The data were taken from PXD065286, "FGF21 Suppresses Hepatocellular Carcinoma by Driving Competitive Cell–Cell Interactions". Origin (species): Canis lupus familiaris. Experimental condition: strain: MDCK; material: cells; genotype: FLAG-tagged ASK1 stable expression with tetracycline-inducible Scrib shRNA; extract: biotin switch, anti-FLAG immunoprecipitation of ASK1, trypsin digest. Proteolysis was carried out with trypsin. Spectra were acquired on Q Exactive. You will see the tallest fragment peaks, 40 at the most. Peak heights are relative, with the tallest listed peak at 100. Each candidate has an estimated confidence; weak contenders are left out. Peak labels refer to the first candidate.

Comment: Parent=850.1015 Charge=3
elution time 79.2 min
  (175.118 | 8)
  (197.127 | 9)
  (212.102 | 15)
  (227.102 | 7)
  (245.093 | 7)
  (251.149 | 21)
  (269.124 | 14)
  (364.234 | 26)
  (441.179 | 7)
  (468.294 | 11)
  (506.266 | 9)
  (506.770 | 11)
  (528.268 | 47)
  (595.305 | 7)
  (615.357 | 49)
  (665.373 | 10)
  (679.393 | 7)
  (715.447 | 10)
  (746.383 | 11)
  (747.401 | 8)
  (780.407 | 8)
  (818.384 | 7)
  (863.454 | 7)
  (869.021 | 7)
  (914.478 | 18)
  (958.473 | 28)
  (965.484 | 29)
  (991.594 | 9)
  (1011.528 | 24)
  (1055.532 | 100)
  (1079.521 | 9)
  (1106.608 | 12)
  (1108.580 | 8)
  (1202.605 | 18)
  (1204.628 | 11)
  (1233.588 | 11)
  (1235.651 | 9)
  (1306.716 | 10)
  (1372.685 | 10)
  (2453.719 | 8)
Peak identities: [(175.118, "y1"), (468.294, "y4"), (615.357, "y5"), (958.473, "y8"), (1055.532, "y9"), (528.268, "y9^2"), (1202.605, "y10"), (1372.685, "y12"), (251.149, "b2"), (364.234, "b3"), (665.373, "b6"), (780.407, "b7"), (965.484, "b9"), (1233.588, "b12"), (197.127, "internal-PV"), (212.102, "internal-NP"), (269.124, "internal-PNG"), (441.179, "internal-PPMD")]
Assignment: LHLLGMDANPNGLFPPMDFPVPR
Match confidence: secure
PTMs: none | Precursor mass error: +2.4 ppm | Cleavages seen: 13 of 22 | Order not fixed by the main ion series: L1-H2, L4-M6, A8-N9, P10-N11, P16-D18, P20-P22